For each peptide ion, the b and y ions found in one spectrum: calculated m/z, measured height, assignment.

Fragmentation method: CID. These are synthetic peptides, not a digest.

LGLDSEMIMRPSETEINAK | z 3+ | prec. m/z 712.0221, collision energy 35
218.150 = 6 <y2>
223.142 = 1 <y4++>
284.197 = 58 <b3>
287.663 = 16 <y5++>
332.193 = 27 <y3>
338.187 = 10 <y6++>
399.224 = 125 <b4>
445.277 = 44 <y4>
446.225 = 35 <y8++>
486.256 = 74 <b5>
494.751 = 109 <y9++>
572.801 = 481 <y10++>
573.786 = 347 <b10++>
615.298 = 80 <b6>
622.312 = 55 <b11++>
638.322 = 458 <y11++>
675.367 = 64 <y6>
694.864 = 701 <y12++>
730.350 = 31 <b13++>
746.339 = 70 <b7>
760.384 = 463 <y13++>
804.410 = 39 <y7>
824.905 = 186 <y14++>
845.395 = 67 <b15++>
859.423 = 127 <b8>
868.421 = 801 <y15++>
891.442 = 42 <y8>
901.937 = 49 <b16++>
925.935 = 1000 <y16++>
958.958 = 37 <b17++>
982.477 = 424 <y17++>
988.495 = 492 <y9>
990.463 = 152 <b9>
994.477 = 93 <b18++>
1144.596 = 7 <y10>
1146.565 = 57 <b10>
1275.636 = 17 <y11>
1388.720 = 3 <y12>

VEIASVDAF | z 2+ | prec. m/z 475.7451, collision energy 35
166.086 = 628 <y1>
229.118 = 88 <b2>
237.123 = 66 <y2>
342.202 = 73 <b3>
352.150 = 626 <y3>
413.239 = 162 <b4>
451.219 = 166 <y4>
500.271 = 230 <b5>
538.251 = 91 <y5>
599.340 = 1000 <b6>
609.288 = 69 <y6>
714.367 = 101 <b7>
722.372 = 34 <y7>
785.404 = 572 <b8>
851.415 = 8 <y8>

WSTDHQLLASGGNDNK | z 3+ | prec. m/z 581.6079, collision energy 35
261.156 = 89 <y2>
274.119 = 33 <b2>
274.127 = 33 <y5++>
302.638 = 9 <y6++>
314.130 = 3 <b5++>
346.154 = 182 <y7++>
375.166 = 9 <b3>
376.183 = 15 <y3>
378.159 = 17 <b6++>
381.672 = 134 <y8++>
434.701 = 103 <b7++>
438.215 = 78 <y9++>
490.193 = 53 <b4>
490.226 = 53 <y4>
491.243 = 396 <b8++>
494.757 = 25 <y10++>
526.762 = 291 <b9++>
547.247 = 307 <y5>
558.786 = 49 <y11++>
570.278 = 1000 <b10++>
598.788 = 140 <b11++>
604.269 = 619 <y6>
627.252 = 66 <b5>
627.299 = 66 <b12++>
627.315 = 66 <y12++>
684.321 = 89 <b13++>
684.829 = 89 <y13++>
691.301 = 806 <y7>
735.353 = 224 <y14++>
741.834 = 86 <b14++>
755.311 = 28 <b6>
762.338 = 758 <y8>
778.869 = 154 <y15++>
798.856 = 51 <b15++>
868.395 = 149 <b7>
875.422 = 111 <y9>
981.479 = 128 <b8>
988.506 = 13 <y10>
1052.516 = 83 <b9>
1139.548 = 9 <b10>
1196.569 = 1 <b11>
1253.591 = 1 <b12>
1253.623 = 1 <y12>

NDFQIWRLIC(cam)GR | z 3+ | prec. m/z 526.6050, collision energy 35
175.119 = 4 <y1>
196.589 = 3 <y3++>
230.077 = 116 <b2>
232.140 = 9 <y2>
253.131 = 6 <y4++>
309.673 = 4 <y5++>
377.146 = 90 <b3>
387.724 = 133 <y6++>
392.171 = 151 <y3>
480.738 = 272 <b7++>
480.763 = 272 <y7++>
505.204 = 115 <b4>
505.255 = 115 <y4>
537.280 = 281 <b8++>
537.305 = 281 <y8++>
593.822 = 75 <b9++>
601.335 = 418 <y9++>
618.288 = 122 <b5>
618.339 = 122 <y5>
673.837 = 5 <b10++>
674.869 = 1000 <y10++>
702.348 = 3 <b11++>
732.382 = 137 <y11++>
774.440 = 2 <y6>
804.367 = 18 <b6>
960.469 = 4 <b7>
960.520 = 4 <y7>
1073.553 = 13 <b8>
1073.604 = 13 <y8>
1186.637 = 1 <b9>

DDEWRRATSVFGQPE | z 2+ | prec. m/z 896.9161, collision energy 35
360.104 = 7 <b3>
373.172 = 14 <y3>
430.193 = 2 <y4>
465.215 = 10 <b7++>
515.739 = 15 <b8++>
546.183 = 17 <b4>
546.278 = 17 <y10++>
559.255 = 29 <b9++>
577.262 = 27 <y5>
608.789 = 22 <b10++>
624.328 = 40 <y11++>
676.330 = 19 <y6>
682.323 = 32 <b11++>
702.284 = 130 <b5>
710.834 = 110 <b12++>
717.368 = 562 <y12++>
763.362 = 83 <y7>
774.863 = 278 <b13++>
781.889 = 1000 <y13++>
823.390 = 408 <b14++>
839.403 = 801 <y14++>
858.385 = 42 <b6>
864.410 = 217 <y8>
929.422 = 21 <b7>
935.447 = 17 <y9>
1030.470 = 38 <b8>
1091.548 = 47 <y10>
1117.502 = 19 <b9>
1216.571 = 37 <b10>
1247.649 = 7 <y11>
1363.639 = 2 <b11>
1420.660 = 231 <b12>
1433.728 = 9 <y12>
1548.719 = 19 <b13>
1562.771 = 1 <y13>
1645.772 = 2 <b14>
1677.798 = 1 <y14>

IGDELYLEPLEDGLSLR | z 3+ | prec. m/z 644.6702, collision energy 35
188.121 = 1 <y3++>
273.174 = 12 <y5++>
286.140 = 32 <b3>
288.203 = 1000 <y2>
375.235 = 189 <y3>
395.209 = 72 <y7++>
415.182 = 42 <b4>
488.319 = 53 <y4>
500.277 = 175 <y9++>
528.266 = 153 <b5>
545.341 = 116 <y5>
564.798 = 76 <y10++>
621.340 = 150 <y11++>
660.367 = 34 <y6>
691.330 = 27 <b6>
702.872 = 144 <y12++>
759.414 = 118 <y13++>
789.410 = 62 <y7>
804.414 = 41 <b7>
823.935 = 246 <y14++>
881.449 = 14 <y15++>
902.494 = 45 <y8>
933.456 = 195 <b8>
999.547 = 47 <y9>
1030.509 = 48 <b9>
1128.589 = 4 <y10>
1143.593 = 143 <b10>
1241.674 = 3 <y11>
1272.636 = 17 <b11>
1387.663 = 88 <b12>
1404.737 = 12 <y12>
1557.768 = 5 <b14>

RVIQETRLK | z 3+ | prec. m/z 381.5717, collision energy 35
147.113 = 107 <y1>
185.134 = 30 <b3++>
208.653 = 6 <y3++>
249.163 = 66 <b4++>
256.177 = 305 <b2>
259.176 = 1000 <y4++>
260.197 = 52 <y2>
313.685 = 16 <b5++>
323.698 = 47 <y5++>
364.208 = 65 <b6++>
369.261 = 851 <b3>
416.298 = 126 <y3>
442.259 = 551 <b7++>
444.269 = 35 <y7++>
493.803 = 30 <y8++>
497.319 = 322 <b4>
498.801 = 503 <b8++>
517.346 = 437 <y4>
626.362 = 340 <b5>
646.388 = 387 <y5>
727.410 = 5 <b6>
774.447 = 31 <y6>
887.531 = 15 <y7>

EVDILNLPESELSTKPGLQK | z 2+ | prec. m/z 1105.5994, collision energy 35
344.145 = 10 <b3>
388.255 = 8 <y3>
445.277 = 10 <y4>
457.229 = 27 <b4>
542.330 = 269 <y5>
570.313 = 33 <b5>
594.335 = 5 <y11++>
670.425 = 67 <y6>
684.356 = 57 <b6>
707.383 = 53 <y13++>
763.925 = 15 <y14++>
771.472 = 46 <y7>
797.440 = 128 <b7>
820.946 = 78 <y15++>
858.504 = 130 <y8>
877.488 = 107 <y16++>
883.465 = 24 <b16++>
894.493 = 9 <b8>
934.030 = 239 <y17++>
968.517 = 7 <b18++>
971.588 = 95 <y9>
991.544 = 70 <y18++>
1023.536 = 24 <b9>
1032.547 = 28 <b19++>
1041.078 = 22 <y19++>
1110.568 = 4 <b10>
1187.663 = 82 <y11>
1239.610 = 20 <b11>
1316.706 = 15 <y12>
1352.694 = 24 <b12>
1413.758 = 1000 <y13>
1439.726 = 14 <b13>
1526.842 = 129 <y14>
1540.774 = 33 <b14>
1640.885 = 108 <y15>
1668.869 = 35 <b15>
1753.969 = 41 <y16>
1765.922 = 5 <b16>
1822.943 = 1 <b17>
1867.053 = 1 <y17>
1936.027 = 9 <b18>
1982.080 = 1 <y18>

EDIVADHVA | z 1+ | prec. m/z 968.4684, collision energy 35
326.182 = 37 <y3>
441.209 = 53 <y4>
512.246 = 68 <y5>
528.266 = 17 <b5>
611.315 = 71 <y6>
643.293 = 23 <b6>
724.399 = 199 <y7>
780.352 = 735 <b7>
839.426 = 8 <y8>
879.421 = 1000 <b8>

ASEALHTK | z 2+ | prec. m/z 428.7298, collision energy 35
147.113 = 145 <y1>
159.076 = 259 <b2>
248.160 = 437 <y2>
285.174 = 96 <y5++>
288.119 = 187 <b3>
305.153 = 271 <b6++>
349.695 = 466 <y6++>
359.156 = 168 <b4>
385.219 = 1000 <y3>
393.211 = 883 <y7++>
472.240 = 470 <b5>
498.303 = 509 <y4>
569.341 = 887 <y5>
609.299 = 402 <b6>
698.383 = 785 <y6>
710.347 = 192 <b7>
785.415 = 107 <y7>

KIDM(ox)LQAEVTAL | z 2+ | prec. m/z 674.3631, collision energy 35
203.139 = 34 <y2>
242.186 = 10 <b2>
304.187 = 120 <y3>
357.213 = 16 <b3>
373.199 = 3 <b6++>
403.255 = 62 <y4>
473.239 = 22 <b8++>
504.249 = 37 <b4>
522.773 = 116 <b9++>
532.298 = 51 <y5>
573.297 = 444 <b10++>
603.335 = 65 <y6>
608.816 = 1000 <b11++>
617.333 = 166 <b5>
731.393 = 37 <y7>
745.391 = 155 <b6>
816.428 = 124 <b7>
844.477 = 16 <y8>
945.471 = 187 <b8>
991.513 = 8 <y9>
1044.539 = 473 <b9>
1106.540 = 14 <y10>
1145.587 = 193 <b10>
1216.624 = 34 <b11>
1219.624 = 6 <y11>

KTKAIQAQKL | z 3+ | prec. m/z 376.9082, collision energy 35
132.102 = 18 <y1>
179.626 = 1 <b3++>
230.150 = 8 <b2>
260.197 = 9 <y2>
271.687 = 11 <b5++>
294.179 = 8 <y5++>
335.716 = 5 <b6++>
350.721 = 7 <y6++>
358.245 = 1 <b3>
371.235 = 1000 <b7++>
386.240 = 1 <y7++>
388.255 = 6 <y3>
429.282 = 1 <b4>
435.264 = 6 <b8++>
450.287 = 13 <y8++>
459.293 = 51 <y4>
499.311 = 28 <b9++>
500.811 = 143 <y9++>
542.366 = 7 <b5>
587.351 = 12 <y5>
670.425 = 1 <b6>
700.435 = 1 <y6>
741.462 = 2 <b7>
771.472 = 5 <y7>
869.520 = 5 <b8>

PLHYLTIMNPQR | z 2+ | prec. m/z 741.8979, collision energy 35
303.178 = 15 <y2>
348.203 = 71 <b3>
363.203 = 11 <b6++>
400.230 = 163 <y3>
430.226 = 17 <y7++>
485.265 = 10 <b8++>
486.768 = 9 <y8++>
511.266 = 105 <b4>
514.273 = 345 <y4>
542.286 = 31 <b9++>
568.300 = 17 <y9++>
590.813 = 11 <b10++>
624.350 = 301 <b5>
636.830 = 1000 <y10++>
645.314 = 413 <y5>
693.372 = 80 <y11++>
725.398 = 221 <b6>
758.398 = 219 <y6>
838.482 = 166 <b7>
859.445 = 543 <y7>
969.523 = 283 <b8>
972.530 = 384 <y8>
1083.566 = 175 <b9>
1135.593 = 422 <y9>
1180.618 = 10 <b10>
1272.652 = 55 <y10>
1308.677 = 44 <b11>